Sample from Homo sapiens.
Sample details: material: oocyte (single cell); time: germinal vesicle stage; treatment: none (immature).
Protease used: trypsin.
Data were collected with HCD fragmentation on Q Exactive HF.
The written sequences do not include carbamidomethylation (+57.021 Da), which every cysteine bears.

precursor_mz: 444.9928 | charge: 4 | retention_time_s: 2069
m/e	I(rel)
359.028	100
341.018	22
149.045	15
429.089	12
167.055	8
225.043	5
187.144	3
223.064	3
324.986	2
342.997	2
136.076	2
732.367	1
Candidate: TLTHLTLAGHIEWER
Probability: 60%
Not ruled out: something unlisted (40%)
Fragment annotation: {"187.144": "a2", "732.367": "y5"}